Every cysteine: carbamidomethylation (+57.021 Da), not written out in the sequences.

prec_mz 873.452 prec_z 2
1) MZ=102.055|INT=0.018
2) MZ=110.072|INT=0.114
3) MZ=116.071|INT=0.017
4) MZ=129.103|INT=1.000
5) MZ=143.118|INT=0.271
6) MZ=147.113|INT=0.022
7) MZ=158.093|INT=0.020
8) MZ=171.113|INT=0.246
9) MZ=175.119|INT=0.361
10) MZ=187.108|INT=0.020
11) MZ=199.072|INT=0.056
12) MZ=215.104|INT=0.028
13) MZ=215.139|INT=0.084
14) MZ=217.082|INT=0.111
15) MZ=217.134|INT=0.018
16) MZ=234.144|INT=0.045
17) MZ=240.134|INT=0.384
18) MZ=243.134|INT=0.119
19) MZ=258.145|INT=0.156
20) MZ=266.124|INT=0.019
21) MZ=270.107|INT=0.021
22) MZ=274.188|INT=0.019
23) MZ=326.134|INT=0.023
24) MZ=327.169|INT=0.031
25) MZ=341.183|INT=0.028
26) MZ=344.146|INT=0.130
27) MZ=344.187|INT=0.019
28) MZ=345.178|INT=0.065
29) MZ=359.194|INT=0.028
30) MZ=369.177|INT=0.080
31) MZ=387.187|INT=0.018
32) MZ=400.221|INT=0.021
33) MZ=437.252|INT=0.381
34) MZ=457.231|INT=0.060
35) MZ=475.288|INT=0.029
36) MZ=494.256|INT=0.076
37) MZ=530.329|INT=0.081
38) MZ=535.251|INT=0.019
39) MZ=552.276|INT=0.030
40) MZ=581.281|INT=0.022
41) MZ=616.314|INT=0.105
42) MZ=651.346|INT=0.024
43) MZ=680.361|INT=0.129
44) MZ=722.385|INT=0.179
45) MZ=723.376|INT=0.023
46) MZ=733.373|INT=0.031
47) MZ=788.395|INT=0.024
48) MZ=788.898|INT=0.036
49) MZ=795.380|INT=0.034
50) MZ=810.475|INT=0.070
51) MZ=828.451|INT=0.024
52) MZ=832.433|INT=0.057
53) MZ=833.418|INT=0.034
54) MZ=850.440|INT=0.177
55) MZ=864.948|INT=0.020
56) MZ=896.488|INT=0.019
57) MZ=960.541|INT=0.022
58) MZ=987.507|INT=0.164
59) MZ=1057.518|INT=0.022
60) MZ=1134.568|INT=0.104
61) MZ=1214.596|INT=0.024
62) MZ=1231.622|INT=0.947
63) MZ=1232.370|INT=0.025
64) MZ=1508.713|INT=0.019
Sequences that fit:
1. AVSEKPFHQAVDYVR	very strong, 99%
Modifications: none
Elemental formula: C79H120N22O23
Intensity explained: 70%
Backbone bonds with an ion: 13 of 14
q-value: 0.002
Stretches of unproven order: A1-V2
Peak identities:
1) MZ=102.055|INT=0.018 = imm(E)
2) MZ=110.072|INT=0.114 = imm(H)
3) MZ=116.071|INT=0.017 = none
4) MZ=129.103|INT=1.000 = none
5) MZ=143.118|INT=0.271 = a2
6) MZ=147.113|INT=0.022 = none
7) MZ=158.093|INT=0.020 = y1-NH3
8) MZ=171.113|INT=0.246 = b2
9) MZ=175.119|INT=0.361 = y1
10) MZ=187.108|INT=0.020 = int. VS
11) MZ=199.072|INT=0.056 = int. SE-H2O
12) MZ=215.104|INT=0.028 = int. VD
13) MZ=215.139|INT=0.084 = none
14) MZ=217.082|INT=0.111 = int. SE
15) MZ=217.134|INT=0.018 = none
16) MZ=234.144|INT=0.045 = none
17) MZ=240.134|INT=0.384 = b3-H2O
18) MZ=243.134|INT=0.119 = none
19) MZ=258.145|INT=0.156 = b3
20) MZ=266.124|INT=0.019 = int. HQ
21) MZ=270.107|INT=0.021 = none
22) MZ=274.188|INT=0.019 = y2
23) MZ=326.134|INT=0.023 = none
24) MZ=327.169|INT=0.031 = int. SEK-H2O
25) MZ=341.183|INT=0.028 = none
26) MZ=344.146|INT=0.130 = none
27) MZ=344.187|INT=0.019 = none
28) MZ=345.178|INT=0.065 = int. SEK
29) MZ=359.194|INT=0.028 = a4
30) MZ=369.177|INT=0.080 = b4-H2O
31) MZ=387.187|INT=0.018 = b4
32) MZ=400.221|INT=0.021 = none
33) MZ=437.252|INT=0.381 = y3
34) MZ=457.231|INT=0.060 = none
35) MZ=475.288|INT=0.029 = none
36) MZ=494.256|INT=0.076 = y8++
37) MZ=530.329|INT=0.081 = none
38) MZ=535.251|INT=0.019 = y4-NH3
39) MZ=552.276|INT=0.030 = y4
40) MZ=581.281|INT=0.022 = int. PFHQA
41) MZ=616.314|INT=0.105 = y10++
42) MZ=651.346|INT=0.024 = y5
43) MZ=680.361|INT=0.129 = y11++
44) MZ=722.385|INT=0.179 = y6
45) MZ=723.376|INT=0.023 = none
46) MZ=733.373|INT=0.031 = none
47) MZ=788.395|INT=0.024 = y13++
48) MZ=788.898|INT=0.036 = y13++ isotope
49) MZ=795.380|INT=0.034 = none
50) MZ=810.475|INT=0.070 = none
51) MZ=828.451|INT=0.024 = none
52) MZ=832.433|INT=0.057 = y7-H2O
53) MZ=833.418|INT=0.034 = y7-NH3
54) MZ=850.440|INT=0.177 = y7
55) MZ=864.948|INT=0.020 = precursor-NH3++
56) MZ=896.488|INT=0.019 = none
57) MZ=960.541|INT=0.022 = none
58) MZ=987.507|INT=0.164 = y8
59) MZ=1057.518|INT=0.022 = none
60) MZ=1134.568|INT=0.104 = y9
61) MZ=1214.596|INT=0.024 = y10-NH3
62) MZ=1231.622|INT=0.947 = y10
63) MZ=1232.370|INT=0.025 = none
64) MZ=1508.713|INT=0.019 = none

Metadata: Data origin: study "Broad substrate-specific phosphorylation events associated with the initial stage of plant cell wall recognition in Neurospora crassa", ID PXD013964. Sample organism: Neurospora crassa. The protein sample was treated with trypsin for digestion. The spectra were recorded on Q Exactive.